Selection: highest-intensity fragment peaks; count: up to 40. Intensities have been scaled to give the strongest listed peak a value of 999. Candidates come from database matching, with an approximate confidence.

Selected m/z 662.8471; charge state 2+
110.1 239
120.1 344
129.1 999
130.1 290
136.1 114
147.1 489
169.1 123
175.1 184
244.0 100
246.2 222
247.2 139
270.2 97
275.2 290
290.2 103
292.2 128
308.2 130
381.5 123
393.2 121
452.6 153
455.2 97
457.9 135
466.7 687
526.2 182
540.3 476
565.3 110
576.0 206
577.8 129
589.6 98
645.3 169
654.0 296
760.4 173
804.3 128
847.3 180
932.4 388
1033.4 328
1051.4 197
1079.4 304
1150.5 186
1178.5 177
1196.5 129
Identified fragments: 129.1 y(1)-H2O, 136.1 immonium Y, 147.1 y(1), 275.2 y(2), 292.2 b(2), 565.3 b(4), 654.0 p-H2O²⁺, 760.4 y(7), 847.3 y(8), 1033.4 y(9), 1150.5 a(10), 1178.5 b(10), 1196.5 y(10)
Peptide call: KYWSALGEDKK
Est. probability: 0.99
Could also be: nothing close
Formula: C61H93N15O18
Calculated monoisotopic mass: 1323.6823 Da
Precursor error: -2.0 ppm
Explained intensity: 39%
Cleavages seen: 6 of 10
Observed mass: 1323.680 Da
Stretches of unproven order: A5-D9

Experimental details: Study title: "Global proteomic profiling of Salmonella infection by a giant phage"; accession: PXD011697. The biological source of the sample is Salmonella phage SPN3US. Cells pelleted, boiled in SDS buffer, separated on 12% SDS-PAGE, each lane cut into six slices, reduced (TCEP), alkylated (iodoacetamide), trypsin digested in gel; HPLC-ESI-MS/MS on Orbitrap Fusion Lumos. Conditions of this sample: material: cells; medium: M9CA medium with glucose. Protease for the digest: trypsin. Measurements were performed with Orbitrap Fusion Lumos as the instrument. Fragment tolerance: 0.5 m/z.